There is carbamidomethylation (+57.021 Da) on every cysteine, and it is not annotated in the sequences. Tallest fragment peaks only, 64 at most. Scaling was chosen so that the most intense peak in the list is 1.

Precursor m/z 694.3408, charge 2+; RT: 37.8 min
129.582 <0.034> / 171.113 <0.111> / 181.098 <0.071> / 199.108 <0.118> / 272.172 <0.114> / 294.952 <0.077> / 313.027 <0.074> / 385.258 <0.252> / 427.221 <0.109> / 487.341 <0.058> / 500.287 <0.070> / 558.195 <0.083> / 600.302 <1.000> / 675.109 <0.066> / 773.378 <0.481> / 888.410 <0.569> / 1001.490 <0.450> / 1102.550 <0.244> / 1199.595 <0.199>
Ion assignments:
- 272.172: y2
- 385.258: y3
- 500.287: y4
- 1001.490: y9
- 1102.550: y10
- 1199.595: y11
- 600.302: y11(2+)
- 773.378: b8
- 888.410: b9
- 171.113: internal PT-CO
- 181.098: internal PT-H2O
- 199.108: internal PT
- 427.221: internal PTLD
Peptide: TSPTLDSAN(+0.98)DLPR (prob. 0.99)
PTMs: deamidation on N9 | Molecular formula: C57H94N16O24 | Share of listed intensity explained: 91% | Source protein: 1-phosphatidylinositol 3-phosphate 5-kinase (PIKFYVE, Q9Y2I7) | Residues: 7-19 | Measured neutral mass: 1386.667 Da | Order not shown by the fragments: T1-S2, L5-A8, P12-R13

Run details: Organism(s): Homo sapiens. Enzymatic digestion was performed using trypsin. Fragmentation: HCD.